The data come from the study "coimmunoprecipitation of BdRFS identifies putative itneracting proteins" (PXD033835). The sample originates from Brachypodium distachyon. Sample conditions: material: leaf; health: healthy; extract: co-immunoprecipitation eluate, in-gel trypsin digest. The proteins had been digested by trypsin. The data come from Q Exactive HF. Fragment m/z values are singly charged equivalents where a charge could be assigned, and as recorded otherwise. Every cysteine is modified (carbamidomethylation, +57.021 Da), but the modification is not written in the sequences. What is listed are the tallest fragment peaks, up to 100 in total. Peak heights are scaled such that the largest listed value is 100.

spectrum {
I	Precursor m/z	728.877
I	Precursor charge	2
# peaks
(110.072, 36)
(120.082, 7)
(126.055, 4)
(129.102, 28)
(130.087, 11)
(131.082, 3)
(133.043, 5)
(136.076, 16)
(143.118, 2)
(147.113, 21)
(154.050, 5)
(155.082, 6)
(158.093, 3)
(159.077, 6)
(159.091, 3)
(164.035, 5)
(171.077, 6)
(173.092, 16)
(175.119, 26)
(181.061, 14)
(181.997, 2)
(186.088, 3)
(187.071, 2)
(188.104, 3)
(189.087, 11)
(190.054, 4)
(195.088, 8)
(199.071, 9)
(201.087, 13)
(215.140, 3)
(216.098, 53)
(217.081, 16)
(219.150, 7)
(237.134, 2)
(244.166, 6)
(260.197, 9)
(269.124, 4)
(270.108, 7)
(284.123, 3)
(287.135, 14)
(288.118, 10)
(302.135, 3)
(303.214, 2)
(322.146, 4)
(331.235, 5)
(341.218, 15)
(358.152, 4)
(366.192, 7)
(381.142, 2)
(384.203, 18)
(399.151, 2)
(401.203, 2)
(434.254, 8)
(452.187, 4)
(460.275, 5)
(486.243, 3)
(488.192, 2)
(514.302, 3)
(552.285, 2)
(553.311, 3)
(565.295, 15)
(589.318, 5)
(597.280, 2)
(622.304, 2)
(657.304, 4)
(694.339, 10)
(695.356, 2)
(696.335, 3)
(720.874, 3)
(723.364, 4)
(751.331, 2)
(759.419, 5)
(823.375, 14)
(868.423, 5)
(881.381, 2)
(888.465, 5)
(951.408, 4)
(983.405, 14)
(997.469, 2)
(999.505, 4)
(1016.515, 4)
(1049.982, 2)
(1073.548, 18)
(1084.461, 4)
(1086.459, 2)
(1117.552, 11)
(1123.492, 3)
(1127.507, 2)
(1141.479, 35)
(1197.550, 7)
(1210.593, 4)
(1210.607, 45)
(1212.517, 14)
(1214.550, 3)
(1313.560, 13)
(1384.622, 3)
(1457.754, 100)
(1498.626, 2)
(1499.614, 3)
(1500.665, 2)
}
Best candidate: FVHGQEGLEEALK
Estimated confidence: 0.99
Other possibilities: none
Mods: none; Monoisotopic mass: 1455.7358 Da; Explained intensity: 29%; Stretches of unproven order: F1-V2, G7-L8
What each peak is: {"y(11)": 1210.607, "imm(H)": 110.072, "y(1)-18": 129.102, "y(1)": 147.113, "b(3)": 384.203, "y(10)": 1073.548, "y(1)-17": 130.087, "y(2)": 260.197, "a(2)": 219.150, "imm(F)": 120.082, "b(11)": 1197.550, "b(3)-18": 366.192, "y(3)": 331.235, "y(7)": 759.419, "y(4)": 460.275, "y(8)": 888.465, "b(8)": 868.423, "y(5)": 589.318, "y(9)": 1016.515, "int HGQE": 452.187, "y(9)-17": 999.505, "b(9)": 997.469}